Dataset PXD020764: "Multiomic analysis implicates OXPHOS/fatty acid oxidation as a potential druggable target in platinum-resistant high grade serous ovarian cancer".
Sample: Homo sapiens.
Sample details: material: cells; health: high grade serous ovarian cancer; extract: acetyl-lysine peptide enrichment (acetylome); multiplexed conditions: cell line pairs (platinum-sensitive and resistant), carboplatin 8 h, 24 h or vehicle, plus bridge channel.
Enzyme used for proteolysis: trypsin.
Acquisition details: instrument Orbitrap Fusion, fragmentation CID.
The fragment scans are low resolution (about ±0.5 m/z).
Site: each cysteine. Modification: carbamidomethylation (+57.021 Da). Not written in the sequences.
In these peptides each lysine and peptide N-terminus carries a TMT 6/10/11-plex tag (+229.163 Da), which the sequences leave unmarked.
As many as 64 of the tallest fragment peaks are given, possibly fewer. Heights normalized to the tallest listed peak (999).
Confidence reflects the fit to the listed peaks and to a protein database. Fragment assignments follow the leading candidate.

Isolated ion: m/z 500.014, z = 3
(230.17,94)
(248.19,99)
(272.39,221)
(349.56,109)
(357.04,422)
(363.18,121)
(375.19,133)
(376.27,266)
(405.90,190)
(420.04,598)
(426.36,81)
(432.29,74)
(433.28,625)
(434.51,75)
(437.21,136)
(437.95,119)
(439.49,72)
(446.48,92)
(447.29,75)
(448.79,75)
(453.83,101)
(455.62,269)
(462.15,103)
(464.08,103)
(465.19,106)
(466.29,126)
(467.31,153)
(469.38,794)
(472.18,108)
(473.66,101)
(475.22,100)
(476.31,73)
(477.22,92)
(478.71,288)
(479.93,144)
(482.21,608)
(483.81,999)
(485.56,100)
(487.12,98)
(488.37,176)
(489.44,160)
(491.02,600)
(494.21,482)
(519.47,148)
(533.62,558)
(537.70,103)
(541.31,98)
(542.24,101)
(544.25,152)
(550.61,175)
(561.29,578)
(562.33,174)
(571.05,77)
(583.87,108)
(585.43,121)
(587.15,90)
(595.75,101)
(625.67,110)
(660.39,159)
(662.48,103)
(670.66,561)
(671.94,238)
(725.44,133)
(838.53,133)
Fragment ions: 363.18 [b4++] | 376.27 [y1+] | 420.04 [b5++] | 433.28 [y2+] | 469.38 [b6++] | 494.21 [prec-H2O+++] | 533.62 [b7++] | 561.29 [y3+] | 562.33 [y3+ isotope] | 660.39 [y4+] | 725.44 [b4+] | 838.53 [b5+]
Sequence: RLLLLVQGK (almost certain, 98%)
Protein match: Nucleolar protein 3 (NOL3, O60936) | Protein positions: 60-68 | Species: Homo sapiens | Order not shown by the fragments: R1-L4